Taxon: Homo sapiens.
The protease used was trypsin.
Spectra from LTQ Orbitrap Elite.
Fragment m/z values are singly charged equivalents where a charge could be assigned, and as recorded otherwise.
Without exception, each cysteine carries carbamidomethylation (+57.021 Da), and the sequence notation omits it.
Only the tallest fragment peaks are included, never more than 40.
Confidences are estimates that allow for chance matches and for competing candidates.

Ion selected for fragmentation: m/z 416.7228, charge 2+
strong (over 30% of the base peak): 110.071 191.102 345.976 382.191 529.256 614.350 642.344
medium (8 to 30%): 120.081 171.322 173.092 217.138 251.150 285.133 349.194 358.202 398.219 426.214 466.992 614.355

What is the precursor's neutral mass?
831.431 Da. Working: subtract the proton mass 1.00728 from the m/z, then multiply by 2.

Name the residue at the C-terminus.
Alanine, A.

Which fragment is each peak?
y2: 191.102
b3: 382.191
b4: 529.256
b5: 642.344
y2-H2O: 173.092
a2: 217.138
a5: 614.350
internal LH: 251.150
internal HF: 285.133
internal LHF: 398.219
immonium H: 110.071
immonium F: 120.081

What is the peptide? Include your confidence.
MLHFLTA
How sure: 0.85

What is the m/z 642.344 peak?
The peak at m/z 642.344 is b5: the first 5 residues (MLHFL), charge 1+.

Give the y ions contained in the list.
y2.